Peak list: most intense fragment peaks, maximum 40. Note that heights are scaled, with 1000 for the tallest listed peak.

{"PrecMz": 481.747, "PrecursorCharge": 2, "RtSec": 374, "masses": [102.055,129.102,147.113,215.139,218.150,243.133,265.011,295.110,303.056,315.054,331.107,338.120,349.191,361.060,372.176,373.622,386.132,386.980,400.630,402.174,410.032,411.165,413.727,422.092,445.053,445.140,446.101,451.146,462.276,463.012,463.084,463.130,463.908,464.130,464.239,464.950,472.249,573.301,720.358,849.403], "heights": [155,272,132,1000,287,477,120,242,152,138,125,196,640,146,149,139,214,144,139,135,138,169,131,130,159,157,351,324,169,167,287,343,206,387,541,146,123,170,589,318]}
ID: LEEEIMAK
Match confidence: 99%
Mods: none
Calculated monoisotopic mass: 961.4790 Da
Share of listed intensity explained: 44%
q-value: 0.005
Fragment matches:
147.113  y1
218.150  y2
349.191  y3
462.276  y4
720.358  y6
849.403  y7
243.133  b2
372.176  b3
129.102  y1-H2O
573.301  y5-H2O
215.139  a2
102.055  imm E

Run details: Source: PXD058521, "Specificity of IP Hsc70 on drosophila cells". Sample: Drosophila melanogaster. Protease: trypsin. Data were collected with HCD fragmentation on Q Exactive HF.